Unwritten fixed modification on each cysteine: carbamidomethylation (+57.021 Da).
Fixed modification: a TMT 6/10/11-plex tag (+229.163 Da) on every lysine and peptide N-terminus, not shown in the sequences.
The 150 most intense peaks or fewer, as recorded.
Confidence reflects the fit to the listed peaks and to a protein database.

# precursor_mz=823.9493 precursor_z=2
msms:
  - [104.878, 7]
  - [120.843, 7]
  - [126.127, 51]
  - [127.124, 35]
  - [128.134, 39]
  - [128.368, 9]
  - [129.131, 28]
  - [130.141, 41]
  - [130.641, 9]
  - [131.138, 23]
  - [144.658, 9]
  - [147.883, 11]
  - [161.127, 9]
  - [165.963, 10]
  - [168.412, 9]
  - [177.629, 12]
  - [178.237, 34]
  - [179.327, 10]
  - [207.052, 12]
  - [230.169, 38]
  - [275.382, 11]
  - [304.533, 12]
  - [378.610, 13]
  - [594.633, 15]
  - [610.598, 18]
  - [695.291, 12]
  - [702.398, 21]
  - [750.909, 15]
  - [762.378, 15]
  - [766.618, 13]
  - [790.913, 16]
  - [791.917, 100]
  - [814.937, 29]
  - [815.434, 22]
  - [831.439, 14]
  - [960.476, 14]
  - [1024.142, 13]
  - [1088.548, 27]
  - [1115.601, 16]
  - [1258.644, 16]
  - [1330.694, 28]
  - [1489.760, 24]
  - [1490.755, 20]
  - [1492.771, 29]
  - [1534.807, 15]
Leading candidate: SSQGLEEQVAITR
Match confidence: very strong, 99%
Could also be: none in contention
Modifications: only the fixed ones
Formula: C66[13C]4H120N19[15N]O25
Calculated mass: 1645.8838 Da
Intensity explained: 47%
Backbone bonds with an ion: 7 of 12
Order taken from the database: S2-Q3, G4-L5, V9-A10, I11-R13
Fragment annotation:
mz,ion
1115.60,y10
1330.69,y12
702.40,b5
831.44,b6
960.48,b7
1088.55,b8
1258.64,b10
814.94,parent-H2O^2+
230.17,whole tag
126.13,tag reporter
127.12,tag reporter
128.13,tag reporter
129.13,tag reporter
130.14,tag reporter
131.14,tag reporter
815.43,parent-H2O^2+ iso1

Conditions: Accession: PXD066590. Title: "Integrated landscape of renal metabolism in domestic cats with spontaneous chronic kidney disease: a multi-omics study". Source species: Felis catus. Recorded for this sample: material: kidney cortex. The digesting enzyme was trypsin. MS instrument: Orbitrap Fusion Lumos.